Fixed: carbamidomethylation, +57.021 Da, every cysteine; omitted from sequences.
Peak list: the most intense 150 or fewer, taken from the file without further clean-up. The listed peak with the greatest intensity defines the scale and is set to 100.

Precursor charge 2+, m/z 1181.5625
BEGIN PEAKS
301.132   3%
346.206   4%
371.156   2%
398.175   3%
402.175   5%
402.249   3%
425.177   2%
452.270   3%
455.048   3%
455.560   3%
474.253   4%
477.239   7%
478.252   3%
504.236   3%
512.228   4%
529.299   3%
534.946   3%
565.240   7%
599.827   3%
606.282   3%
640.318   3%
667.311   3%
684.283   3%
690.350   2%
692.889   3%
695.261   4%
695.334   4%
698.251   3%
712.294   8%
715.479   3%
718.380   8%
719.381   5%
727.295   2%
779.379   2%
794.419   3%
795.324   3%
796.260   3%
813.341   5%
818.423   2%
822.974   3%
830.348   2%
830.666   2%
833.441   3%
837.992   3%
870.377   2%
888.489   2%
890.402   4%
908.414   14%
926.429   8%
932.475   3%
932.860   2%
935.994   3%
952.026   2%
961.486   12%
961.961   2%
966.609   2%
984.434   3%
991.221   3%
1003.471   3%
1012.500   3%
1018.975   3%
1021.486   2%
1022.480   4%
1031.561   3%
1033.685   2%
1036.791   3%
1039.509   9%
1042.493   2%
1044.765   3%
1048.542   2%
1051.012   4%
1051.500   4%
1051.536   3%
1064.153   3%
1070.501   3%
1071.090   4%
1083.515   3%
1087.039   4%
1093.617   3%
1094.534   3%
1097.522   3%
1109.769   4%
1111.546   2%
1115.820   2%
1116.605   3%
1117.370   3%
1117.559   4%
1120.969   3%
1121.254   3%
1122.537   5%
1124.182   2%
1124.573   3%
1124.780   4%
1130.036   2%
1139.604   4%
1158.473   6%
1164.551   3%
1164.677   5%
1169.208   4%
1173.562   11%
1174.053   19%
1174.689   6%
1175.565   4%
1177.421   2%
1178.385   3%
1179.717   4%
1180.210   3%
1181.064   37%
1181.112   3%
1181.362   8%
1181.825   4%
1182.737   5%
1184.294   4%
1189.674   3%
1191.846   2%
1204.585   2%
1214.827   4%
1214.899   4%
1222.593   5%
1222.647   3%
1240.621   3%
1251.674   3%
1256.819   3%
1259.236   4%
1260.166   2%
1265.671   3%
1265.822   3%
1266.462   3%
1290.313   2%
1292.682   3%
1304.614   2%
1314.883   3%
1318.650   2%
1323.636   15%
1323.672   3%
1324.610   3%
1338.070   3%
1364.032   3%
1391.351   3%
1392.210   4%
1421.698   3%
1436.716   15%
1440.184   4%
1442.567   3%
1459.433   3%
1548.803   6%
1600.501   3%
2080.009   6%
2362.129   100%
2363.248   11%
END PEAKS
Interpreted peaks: 346.206 y3 +AQK; 606.282 y5 +EM; 961.486 y8 +QNL; 1222.593 y10 +NF; 1323.636 y11 +T; 1436.716 y12 +L; 1051.012 y18 2+; 1124.573 y19 2+ +F; 425.177 b3 +NFY; 712.294 b6 +SAE; 813.341 b7 +T; 926.429 b8 +I; 1039.509 b9 +L; 1204.585 y10-H2O; 1042.493 y18-NH3 2+; 565.240 b5-H2O; 695.261 b6-NH3; 795.324 b7-H2O; 908.414 b8-H2O; 1021.486 b9-H2O; 1022.480 b9-NH3; 1122.537 b10-H2O; 2362.129 precursor
Likeliest peptide: NFYSAETILTNFQNLEMAQK
Match probability: 0.90
Could also be: none found
Modifications: none
Intensity explained: 33%
Bond coverage: 11 of 19
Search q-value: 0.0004
Order taken from the database: S4-E6, N11-F12, Q13-L15, E16-M17, A18-K20

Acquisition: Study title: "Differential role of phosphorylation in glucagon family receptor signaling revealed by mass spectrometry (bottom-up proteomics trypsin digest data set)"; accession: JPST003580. Taxonomy: Homo sapiens. The sample: strain: FreeStyle 293-F; material: cells; treatment: glucagon (1-29); dose: 1 µM; time: 10 min. Digestion of the proteins employed trypsin.